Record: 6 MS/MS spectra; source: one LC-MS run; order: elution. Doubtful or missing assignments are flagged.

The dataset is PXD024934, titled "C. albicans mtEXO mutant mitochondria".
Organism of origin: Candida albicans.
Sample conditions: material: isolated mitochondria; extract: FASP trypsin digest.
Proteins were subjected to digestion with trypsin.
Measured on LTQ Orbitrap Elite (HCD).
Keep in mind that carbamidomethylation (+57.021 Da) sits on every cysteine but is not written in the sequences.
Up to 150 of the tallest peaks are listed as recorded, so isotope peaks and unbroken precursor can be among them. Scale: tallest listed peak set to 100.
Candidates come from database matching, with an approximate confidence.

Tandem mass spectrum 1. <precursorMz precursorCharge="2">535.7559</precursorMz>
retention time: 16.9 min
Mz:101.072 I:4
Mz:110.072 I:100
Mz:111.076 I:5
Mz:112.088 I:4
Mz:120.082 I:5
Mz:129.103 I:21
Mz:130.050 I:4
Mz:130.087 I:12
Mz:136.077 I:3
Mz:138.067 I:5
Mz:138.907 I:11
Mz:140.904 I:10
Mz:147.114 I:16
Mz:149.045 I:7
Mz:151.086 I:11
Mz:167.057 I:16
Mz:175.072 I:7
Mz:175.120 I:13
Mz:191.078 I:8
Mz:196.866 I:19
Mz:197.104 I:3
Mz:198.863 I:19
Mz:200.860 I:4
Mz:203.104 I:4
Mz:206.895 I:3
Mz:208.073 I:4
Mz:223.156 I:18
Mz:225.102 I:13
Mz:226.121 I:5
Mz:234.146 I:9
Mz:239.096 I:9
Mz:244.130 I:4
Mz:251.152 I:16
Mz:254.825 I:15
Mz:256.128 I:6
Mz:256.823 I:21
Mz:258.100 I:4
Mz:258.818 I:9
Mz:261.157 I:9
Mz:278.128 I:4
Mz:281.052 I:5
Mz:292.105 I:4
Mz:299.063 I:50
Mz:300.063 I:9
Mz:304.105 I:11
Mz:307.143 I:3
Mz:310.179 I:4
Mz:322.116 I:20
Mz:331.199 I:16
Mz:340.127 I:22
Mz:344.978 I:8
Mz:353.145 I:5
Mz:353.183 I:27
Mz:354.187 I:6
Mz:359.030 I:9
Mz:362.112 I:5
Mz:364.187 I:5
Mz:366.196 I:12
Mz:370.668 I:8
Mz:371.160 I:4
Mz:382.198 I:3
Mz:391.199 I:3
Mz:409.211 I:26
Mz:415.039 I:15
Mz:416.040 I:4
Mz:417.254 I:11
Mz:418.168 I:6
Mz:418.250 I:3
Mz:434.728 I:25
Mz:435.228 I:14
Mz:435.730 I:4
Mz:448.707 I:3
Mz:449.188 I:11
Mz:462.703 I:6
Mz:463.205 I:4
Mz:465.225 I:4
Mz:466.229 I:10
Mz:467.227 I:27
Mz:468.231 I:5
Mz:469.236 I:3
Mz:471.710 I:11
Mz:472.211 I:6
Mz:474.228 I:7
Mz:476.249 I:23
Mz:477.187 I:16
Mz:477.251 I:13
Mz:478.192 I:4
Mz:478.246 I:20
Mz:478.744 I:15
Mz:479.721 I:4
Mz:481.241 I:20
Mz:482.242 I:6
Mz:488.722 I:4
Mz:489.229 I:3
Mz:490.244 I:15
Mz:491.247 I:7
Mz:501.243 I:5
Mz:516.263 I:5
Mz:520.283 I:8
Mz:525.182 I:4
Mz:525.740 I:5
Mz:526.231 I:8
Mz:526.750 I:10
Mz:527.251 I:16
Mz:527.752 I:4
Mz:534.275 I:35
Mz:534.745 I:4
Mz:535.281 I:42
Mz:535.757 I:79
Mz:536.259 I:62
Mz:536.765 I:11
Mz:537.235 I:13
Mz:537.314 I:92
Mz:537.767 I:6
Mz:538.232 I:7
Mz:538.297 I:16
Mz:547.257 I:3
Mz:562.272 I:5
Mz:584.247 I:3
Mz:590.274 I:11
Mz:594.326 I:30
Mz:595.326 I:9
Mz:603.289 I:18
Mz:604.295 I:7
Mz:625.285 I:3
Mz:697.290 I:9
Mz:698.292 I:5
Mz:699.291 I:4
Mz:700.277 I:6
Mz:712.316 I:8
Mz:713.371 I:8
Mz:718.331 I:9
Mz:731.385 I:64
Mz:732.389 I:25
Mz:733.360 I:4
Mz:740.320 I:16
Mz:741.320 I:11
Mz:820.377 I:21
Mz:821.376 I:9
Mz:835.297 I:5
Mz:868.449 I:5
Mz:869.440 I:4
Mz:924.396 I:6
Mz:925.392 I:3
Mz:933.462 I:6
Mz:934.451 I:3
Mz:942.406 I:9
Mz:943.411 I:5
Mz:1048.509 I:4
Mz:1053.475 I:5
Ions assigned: no assignments
First choice: not identified

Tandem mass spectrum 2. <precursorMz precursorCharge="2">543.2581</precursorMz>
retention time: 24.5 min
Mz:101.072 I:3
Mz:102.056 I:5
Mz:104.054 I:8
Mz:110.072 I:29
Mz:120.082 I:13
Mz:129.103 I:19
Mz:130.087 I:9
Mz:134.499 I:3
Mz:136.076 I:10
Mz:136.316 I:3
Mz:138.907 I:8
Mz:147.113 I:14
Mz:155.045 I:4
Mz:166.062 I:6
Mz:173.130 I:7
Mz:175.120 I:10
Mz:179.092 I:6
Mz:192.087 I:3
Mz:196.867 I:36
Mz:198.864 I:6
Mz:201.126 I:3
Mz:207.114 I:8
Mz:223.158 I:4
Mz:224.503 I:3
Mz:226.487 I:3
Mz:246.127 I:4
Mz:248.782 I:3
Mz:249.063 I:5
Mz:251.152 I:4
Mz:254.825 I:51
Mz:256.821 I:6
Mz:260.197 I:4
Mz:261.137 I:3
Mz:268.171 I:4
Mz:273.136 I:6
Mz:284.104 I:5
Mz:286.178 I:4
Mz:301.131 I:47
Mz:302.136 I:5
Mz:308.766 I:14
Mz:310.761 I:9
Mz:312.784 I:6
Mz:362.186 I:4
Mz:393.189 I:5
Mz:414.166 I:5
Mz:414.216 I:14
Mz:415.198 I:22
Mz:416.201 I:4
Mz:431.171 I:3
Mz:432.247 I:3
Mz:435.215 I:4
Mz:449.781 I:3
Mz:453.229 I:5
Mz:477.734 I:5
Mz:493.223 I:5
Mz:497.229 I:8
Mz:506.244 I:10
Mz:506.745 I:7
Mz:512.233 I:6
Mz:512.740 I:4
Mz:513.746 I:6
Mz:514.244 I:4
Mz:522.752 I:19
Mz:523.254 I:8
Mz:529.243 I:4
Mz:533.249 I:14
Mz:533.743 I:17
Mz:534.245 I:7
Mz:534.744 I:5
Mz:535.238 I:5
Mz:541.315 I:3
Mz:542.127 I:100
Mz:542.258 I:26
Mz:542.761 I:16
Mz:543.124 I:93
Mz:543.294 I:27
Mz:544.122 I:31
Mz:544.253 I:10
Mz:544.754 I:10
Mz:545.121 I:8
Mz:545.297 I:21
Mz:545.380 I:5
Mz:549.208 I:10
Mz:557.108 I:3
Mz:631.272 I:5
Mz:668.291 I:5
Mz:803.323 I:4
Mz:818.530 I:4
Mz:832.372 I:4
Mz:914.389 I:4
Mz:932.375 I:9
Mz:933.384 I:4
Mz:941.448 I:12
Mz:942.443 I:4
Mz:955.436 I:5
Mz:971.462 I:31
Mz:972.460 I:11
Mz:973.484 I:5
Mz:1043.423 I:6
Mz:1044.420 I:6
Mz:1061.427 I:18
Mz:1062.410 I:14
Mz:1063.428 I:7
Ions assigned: no assignments
First choice: not identified

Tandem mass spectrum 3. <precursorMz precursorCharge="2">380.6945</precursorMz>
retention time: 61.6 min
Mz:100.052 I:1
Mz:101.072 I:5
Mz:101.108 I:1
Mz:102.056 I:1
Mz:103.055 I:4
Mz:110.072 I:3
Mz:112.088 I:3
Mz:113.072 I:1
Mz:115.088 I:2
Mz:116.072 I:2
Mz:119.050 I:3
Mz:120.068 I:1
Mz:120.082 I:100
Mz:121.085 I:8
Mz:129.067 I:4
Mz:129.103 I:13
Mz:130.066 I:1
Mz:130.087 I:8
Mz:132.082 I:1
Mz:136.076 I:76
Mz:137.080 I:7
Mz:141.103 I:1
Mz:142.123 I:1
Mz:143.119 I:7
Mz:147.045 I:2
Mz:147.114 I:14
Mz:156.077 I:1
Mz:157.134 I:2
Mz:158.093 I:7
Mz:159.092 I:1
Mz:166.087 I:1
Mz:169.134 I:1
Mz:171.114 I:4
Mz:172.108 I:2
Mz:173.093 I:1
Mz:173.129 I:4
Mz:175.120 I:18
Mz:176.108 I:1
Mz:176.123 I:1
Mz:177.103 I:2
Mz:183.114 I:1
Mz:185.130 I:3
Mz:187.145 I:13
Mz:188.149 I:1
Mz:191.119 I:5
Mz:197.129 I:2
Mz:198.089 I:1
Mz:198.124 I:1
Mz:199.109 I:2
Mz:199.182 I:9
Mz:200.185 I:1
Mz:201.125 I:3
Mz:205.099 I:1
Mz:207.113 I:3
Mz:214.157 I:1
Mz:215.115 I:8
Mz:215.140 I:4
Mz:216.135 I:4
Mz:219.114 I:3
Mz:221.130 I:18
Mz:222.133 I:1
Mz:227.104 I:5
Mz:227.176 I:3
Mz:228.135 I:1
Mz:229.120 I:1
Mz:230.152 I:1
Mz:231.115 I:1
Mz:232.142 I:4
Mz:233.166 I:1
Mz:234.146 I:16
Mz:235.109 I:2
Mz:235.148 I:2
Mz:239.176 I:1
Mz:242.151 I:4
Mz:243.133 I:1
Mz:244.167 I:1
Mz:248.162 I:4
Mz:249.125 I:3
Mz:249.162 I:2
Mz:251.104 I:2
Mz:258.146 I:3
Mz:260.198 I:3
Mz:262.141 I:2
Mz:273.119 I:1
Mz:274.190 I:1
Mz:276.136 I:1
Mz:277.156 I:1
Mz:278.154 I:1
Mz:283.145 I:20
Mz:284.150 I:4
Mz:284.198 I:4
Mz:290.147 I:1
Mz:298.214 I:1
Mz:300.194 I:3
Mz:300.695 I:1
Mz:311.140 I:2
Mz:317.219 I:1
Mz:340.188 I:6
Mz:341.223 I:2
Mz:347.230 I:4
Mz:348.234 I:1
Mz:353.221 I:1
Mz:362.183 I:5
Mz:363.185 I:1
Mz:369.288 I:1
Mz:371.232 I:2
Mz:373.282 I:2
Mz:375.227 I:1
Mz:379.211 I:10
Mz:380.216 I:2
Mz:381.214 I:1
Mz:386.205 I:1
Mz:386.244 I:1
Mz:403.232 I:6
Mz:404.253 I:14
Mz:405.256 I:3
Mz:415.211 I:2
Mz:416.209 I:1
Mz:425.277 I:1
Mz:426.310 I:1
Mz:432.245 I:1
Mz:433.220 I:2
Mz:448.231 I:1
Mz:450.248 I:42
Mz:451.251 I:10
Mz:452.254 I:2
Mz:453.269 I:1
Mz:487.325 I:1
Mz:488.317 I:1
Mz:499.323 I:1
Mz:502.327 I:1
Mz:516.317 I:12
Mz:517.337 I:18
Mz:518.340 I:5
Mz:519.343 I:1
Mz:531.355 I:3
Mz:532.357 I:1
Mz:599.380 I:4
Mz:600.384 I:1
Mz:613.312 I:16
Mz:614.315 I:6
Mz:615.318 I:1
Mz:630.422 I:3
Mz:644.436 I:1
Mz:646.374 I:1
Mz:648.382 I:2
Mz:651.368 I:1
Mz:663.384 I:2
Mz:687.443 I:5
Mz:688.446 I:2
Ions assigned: no assignments
First choice: not identified

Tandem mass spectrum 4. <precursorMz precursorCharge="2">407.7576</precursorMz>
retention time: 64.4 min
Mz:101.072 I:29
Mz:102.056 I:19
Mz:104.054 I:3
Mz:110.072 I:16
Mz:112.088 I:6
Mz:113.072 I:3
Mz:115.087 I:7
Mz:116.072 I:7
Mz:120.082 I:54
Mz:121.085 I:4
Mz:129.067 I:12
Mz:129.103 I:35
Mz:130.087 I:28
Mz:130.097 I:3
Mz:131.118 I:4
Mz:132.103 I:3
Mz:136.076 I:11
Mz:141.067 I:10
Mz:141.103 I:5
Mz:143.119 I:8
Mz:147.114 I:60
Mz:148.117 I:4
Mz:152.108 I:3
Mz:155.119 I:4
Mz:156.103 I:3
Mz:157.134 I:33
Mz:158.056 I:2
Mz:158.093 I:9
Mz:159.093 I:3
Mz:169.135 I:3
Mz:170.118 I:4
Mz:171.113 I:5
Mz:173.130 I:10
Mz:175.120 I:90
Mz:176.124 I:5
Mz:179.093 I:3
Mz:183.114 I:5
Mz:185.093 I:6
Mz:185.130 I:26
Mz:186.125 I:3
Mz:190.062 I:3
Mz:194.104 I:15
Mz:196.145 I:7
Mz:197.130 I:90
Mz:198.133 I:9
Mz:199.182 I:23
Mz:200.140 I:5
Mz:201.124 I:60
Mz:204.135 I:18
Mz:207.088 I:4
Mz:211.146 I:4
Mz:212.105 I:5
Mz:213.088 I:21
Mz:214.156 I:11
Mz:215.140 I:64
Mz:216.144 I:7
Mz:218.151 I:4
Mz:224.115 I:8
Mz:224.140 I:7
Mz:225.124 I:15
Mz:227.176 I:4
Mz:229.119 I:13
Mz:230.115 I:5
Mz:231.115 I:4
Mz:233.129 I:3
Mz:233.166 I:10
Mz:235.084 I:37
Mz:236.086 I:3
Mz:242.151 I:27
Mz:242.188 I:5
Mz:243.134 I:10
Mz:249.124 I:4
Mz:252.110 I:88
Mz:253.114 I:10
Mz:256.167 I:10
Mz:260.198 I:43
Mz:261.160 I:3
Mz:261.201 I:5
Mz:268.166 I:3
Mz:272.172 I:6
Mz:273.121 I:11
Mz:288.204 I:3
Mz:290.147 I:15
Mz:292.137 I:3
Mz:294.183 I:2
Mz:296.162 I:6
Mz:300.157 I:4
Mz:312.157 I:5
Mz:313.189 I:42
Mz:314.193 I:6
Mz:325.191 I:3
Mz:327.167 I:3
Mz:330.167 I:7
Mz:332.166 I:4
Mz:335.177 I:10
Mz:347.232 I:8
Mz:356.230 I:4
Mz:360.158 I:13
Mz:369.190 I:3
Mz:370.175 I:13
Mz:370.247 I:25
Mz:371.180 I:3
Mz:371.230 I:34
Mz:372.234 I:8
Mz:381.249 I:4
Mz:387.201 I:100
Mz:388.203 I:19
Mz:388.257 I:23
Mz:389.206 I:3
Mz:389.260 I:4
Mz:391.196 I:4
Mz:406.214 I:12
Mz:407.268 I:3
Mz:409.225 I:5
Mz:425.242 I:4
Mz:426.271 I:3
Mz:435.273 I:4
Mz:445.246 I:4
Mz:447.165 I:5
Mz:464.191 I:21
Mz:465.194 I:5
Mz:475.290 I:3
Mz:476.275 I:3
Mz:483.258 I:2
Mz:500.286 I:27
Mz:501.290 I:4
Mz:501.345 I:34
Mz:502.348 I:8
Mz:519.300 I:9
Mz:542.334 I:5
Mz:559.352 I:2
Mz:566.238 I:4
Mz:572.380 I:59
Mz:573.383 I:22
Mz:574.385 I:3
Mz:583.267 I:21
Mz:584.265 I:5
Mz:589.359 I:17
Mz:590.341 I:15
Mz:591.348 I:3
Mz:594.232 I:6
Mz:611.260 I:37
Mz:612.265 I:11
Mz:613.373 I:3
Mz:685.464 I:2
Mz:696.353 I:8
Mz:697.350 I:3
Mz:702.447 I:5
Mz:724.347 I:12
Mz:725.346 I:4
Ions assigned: y1 +K = 147.114; y2 +I = 260.198; y3 +Q = 388.257; y4 +L = 501.345; y5 +A = 572.380; y6 +L = 685.464; b2 +EL = 243.134; y1-H2O = 129.103; y1-NH3 = 130.087; y2-H2O = 242.188; y3-H2O = 370.247; y3-NH3 = 371.230; b2-H2O = 225.124; b3-H2O = 296.162; a1 = 102.056; a2 = 215.140; int. ALQ = 313.189; int. LALQ = 426.271; Imm-Q = 101.072; y1 13C = 148.117; a2 13C = 216.144; y2 13C = 261.201; int. ALQ 13C = 314.193; y3-NH3 13C = 372.234; y3 13C = 389.260; y4 13C = 502.348; y5 13C = 573.383; y5 13C2 = 574.385
First choice: ELALQIK
How sure: 85%
Could also be: other (15%)
Chemical formula: C37H67N9O11 | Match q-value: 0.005 | Stretches of unproven order: none

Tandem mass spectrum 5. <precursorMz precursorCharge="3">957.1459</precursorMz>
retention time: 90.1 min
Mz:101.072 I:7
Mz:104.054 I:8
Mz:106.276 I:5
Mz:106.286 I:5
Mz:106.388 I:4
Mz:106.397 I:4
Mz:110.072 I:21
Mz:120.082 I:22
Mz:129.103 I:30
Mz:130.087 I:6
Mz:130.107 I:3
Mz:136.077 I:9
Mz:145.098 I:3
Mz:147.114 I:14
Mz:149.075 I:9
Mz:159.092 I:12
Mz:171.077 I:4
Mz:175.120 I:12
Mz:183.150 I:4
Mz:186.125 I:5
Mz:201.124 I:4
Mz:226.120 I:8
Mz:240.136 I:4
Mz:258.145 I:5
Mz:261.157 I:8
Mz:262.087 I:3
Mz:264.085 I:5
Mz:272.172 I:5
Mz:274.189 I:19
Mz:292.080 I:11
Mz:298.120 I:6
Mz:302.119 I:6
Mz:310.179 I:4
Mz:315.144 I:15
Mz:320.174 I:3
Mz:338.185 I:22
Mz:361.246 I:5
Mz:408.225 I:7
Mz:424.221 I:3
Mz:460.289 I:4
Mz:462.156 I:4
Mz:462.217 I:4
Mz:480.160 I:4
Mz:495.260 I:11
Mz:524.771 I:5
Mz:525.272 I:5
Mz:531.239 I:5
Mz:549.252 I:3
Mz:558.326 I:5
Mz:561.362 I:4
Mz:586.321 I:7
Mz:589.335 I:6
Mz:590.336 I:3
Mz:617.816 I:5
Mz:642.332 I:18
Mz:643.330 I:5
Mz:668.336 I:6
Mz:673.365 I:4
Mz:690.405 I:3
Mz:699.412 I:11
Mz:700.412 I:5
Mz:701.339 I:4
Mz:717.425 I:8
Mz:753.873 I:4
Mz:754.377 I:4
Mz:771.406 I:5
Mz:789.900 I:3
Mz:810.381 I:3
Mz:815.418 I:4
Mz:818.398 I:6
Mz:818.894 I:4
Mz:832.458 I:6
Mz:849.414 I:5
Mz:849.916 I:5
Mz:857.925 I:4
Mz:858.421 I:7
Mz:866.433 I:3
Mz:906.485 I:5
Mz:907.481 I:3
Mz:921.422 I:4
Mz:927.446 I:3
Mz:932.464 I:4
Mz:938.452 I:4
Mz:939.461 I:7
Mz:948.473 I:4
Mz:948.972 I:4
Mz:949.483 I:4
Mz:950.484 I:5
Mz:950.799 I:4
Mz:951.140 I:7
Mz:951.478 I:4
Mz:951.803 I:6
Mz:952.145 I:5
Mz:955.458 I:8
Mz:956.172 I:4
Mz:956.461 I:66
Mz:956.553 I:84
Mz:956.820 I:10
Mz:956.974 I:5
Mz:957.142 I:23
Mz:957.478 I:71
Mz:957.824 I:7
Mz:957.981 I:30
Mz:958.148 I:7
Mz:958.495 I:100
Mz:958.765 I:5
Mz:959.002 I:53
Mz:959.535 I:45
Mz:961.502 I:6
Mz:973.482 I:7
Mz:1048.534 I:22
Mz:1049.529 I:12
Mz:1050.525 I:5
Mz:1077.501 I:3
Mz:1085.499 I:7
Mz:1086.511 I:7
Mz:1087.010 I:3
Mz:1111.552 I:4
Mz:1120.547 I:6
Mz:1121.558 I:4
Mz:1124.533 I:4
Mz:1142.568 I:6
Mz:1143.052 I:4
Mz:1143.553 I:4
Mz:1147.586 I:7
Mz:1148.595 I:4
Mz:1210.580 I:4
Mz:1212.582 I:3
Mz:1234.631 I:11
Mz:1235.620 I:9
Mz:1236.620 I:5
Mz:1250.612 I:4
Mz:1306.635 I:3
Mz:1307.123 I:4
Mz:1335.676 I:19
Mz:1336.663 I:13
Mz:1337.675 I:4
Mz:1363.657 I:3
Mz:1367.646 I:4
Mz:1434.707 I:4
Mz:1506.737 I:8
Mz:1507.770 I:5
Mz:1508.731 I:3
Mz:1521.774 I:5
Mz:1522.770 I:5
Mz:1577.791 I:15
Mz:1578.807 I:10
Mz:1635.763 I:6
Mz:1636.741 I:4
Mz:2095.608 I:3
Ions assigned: no assignments
First choice: unassigned

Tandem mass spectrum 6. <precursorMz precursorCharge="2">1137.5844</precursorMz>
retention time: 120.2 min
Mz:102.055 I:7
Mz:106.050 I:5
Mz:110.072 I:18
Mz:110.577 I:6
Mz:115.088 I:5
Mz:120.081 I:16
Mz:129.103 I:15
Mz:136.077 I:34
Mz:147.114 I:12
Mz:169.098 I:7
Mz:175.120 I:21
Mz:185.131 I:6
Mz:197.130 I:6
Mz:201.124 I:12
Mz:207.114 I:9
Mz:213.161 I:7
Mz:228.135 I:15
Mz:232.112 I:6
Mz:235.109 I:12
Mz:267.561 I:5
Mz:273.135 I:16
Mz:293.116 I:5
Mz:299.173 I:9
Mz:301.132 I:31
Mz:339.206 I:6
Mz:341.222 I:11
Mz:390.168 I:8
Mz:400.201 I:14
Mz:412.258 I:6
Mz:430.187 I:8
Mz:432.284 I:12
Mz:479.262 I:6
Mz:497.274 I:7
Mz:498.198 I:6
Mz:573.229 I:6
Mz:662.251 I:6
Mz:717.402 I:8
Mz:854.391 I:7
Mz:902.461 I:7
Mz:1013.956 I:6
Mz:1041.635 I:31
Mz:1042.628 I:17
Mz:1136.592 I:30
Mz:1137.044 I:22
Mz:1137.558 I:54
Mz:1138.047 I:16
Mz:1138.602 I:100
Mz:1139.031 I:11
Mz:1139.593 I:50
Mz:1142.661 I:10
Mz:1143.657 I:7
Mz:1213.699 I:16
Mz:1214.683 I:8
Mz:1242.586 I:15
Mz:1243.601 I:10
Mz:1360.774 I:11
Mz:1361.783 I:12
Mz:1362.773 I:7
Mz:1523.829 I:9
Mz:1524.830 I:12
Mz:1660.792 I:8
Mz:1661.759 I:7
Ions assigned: no assignments
First choice: no reliable match